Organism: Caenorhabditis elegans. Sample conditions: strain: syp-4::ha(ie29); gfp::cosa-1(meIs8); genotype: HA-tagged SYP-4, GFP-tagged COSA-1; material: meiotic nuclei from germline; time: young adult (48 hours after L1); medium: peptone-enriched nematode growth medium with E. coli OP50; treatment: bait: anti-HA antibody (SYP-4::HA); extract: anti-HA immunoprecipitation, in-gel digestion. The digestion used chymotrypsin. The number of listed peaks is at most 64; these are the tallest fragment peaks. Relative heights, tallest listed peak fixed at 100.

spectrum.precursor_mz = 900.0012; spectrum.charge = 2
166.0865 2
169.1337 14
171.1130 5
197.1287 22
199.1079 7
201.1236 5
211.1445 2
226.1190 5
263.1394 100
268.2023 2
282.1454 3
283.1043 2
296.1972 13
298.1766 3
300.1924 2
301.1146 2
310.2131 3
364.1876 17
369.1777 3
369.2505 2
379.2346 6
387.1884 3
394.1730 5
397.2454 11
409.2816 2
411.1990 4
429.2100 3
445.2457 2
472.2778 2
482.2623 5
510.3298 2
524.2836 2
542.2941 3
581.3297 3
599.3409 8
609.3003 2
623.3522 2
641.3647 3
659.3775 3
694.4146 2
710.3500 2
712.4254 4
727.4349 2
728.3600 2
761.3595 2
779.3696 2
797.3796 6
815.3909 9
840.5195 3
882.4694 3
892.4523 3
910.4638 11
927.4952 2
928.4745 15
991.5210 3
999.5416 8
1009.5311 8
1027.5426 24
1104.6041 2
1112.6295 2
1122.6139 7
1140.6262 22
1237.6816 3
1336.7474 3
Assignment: EGNKPTTSIVLPVVTPF, 0.99
Chemical formula: C83H135N19O25; Monoisotopic mass: 1797.9877 Da; Mass error: +0.1 ppm; Backbone bonds with an ion: 12 of 16; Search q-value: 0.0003; Taxon: Caenorhabditis elegans; Order not fixed by the main ion series: E1-N3, P5-T7
Ions assigned: y1 at 166.0865 | y2 at 263.1394 | y3 at 364.1876 | y6 at 659.3775 | b3 at 301.1146 | b4 at 429.2100 | b7 at 728.3600 | b8 at 815.3909 | b9 at 928.4745 | b10 at 1027.5426 | b11 at 1140.6262 | b12 at 1237.6816 | b13 at 1336.7474 | y4-H2O at 445.2457 | y6-H2O at 641.3647 | b3-H2O at 283.1043 | b4-H2O at 411.1990 | b6-H2O at 609.3003 | b7-H2O at 710.3500 | b8-H2O at 797.3796 | b9-H2O at 910.4638 | b10-H2O at 1009.5311 | b11-H2O at 1122.6139 | a10 at 999.5416 | a11 at 1112.6295 | int PV-CO at 169.1337 | int PT-CO at 171.1130 | int PV at 197.1287 | int PT at 199.1079 | int SI at 201.1236 | int LP at 211.1445 | int PVV at 296.1972 | int VTP at 298.1766 | int SIV at 300.1924 | int VLP at 310.2131 | int PTTS at 387.1884 | int PVVT at 397.2454 | int VLPV at 409.2816 | int PTTSIV at 599.3409